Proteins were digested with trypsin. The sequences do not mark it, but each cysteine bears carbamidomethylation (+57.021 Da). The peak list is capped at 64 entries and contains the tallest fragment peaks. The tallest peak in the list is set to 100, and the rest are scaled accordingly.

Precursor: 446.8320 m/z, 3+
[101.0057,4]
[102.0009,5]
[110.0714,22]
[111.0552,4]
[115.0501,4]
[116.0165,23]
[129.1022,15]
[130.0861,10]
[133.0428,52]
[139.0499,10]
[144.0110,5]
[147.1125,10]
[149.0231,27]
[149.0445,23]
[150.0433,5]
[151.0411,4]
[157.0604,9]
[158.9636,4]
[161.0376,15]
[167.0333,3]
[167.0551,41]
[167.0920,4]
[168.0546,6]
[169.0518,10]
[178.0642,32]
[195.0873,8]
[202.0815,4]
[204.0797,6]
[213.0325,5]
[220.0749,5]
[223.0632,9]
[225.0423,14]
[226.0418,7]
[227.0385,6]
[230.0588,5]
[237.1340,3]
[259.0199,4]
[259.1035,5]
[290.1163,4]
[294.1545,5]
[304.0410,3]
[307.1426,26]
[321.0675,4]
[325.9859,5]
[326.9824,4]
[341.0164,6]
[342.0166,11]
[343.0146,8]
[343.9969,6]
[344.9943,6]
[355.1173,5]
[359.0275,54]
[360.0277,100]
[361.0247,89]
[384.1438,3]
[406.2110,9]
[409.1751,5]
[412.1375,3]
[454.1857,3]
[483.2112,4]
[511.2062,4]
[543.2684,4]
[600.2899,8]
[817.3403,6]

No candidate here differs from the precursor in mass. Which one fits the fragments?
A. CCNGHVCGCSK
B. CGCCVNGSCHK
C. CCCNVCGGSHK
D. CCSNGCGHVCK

D, i.e. CCSNGCGHVCK. Matched b and y ions: 2 for A, 1 for B, 2 for C and 8 for D.

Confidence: confident, 99%
Annotation: 110.0714 (immonium H) | 129.1022 (y1-H2O) | 130.0861 (y1-NH3) | 133.0428 (a1) | 147.1125 (y1) | 290.1163 (y2-NH3) | 307.1426 (y2) | 321.0675 (b2) | 406.2110 (y3) | 409.1751 (y7^2) | 543.2684 (y4) | 600.2899 (y5) | 817.3403 (y7)